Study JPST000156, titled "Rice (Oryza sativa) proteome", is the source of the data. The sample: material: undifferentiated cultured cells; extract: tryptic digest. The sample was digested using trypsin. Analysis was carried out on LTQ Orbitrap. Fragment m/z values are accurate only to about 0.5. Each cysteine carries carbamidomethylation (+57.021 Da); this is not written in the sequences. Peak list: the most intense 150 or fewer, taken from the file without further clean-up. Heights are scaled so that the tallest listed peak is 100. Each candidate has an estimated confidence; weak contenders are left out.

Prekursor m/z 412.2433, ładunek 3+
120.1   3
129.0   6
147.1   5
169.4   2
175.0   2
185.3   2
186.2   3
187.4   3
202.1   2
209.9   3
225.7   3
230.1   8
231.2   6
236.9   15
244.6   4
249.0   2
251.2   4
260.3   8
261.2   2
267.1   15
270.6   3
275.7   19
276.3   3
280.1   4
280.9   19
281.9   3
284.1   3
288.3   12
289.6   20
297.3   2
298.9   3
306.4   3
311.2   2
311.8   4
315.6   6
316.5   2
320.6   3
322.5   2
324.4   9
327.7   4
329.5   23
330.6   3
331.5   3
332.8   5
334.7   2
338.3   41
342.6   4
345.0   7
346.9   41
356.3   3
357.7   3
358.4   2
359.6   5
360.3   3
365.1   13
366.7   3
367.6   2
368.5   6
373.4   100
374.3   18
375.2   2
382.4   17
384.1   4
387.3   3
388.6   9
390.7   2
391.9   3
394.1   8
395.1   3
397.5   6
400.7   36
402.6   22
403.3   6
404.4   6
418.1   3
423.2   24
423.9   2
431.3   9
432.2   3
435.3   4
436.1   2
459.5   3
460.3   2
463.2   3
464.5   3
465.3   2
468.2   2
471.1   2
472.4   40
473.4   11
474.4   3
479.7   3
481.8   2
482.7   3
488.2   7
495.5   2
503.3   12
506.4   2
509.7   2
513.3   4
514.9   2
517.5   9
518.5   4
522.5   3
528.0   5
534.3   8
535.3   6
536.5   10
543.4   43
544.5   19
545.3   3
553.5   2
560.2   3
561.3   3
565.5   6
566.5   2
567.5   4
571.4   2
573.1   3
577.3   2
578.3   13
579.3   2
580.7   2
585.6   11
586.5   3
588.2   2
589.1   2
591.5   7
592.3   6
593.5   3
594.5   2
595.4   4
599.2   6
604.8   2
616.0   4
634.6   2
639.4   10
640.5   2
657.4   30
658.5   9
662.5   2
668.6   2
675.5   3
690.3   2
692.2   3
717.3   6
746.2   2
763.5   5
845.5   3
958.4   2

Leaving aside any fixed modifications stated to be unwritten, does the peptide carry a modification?
Negative.

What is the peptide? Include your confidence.
1. TKSNFNAVILK	near certain, 99%

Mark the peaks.
y_1: 147.1
y_2: 260.3
y_3: 373.4
y_4: 472.4
y_4++: 236.9
y_5: 543.4
y_6: 657.4
y_6++: 329.5
y_9++: 503.3
b_2: 230.1
b_4: 431.3
b_5: 578.3
b_5++: 289.6
b_6++: 346.9
b_7++: 382.4
b_5-H2O++: 280.9
y_3 M+1: 374.3
b_4 M+1: 432.2
y_4 M+1: 473.4
y_5 M+1: 544.5
b_5 M+1: 579.3
y_6 M+1: 658.5

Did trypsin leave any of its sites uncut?
Yes, 1; the enzyme did not cut after K2.

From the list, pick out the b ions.
b2, b4, b5, b6 and b7.

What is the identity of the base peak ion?
For m/z 373.4, the assignment is y_3: the last 3 residues (ILK), charge 1+.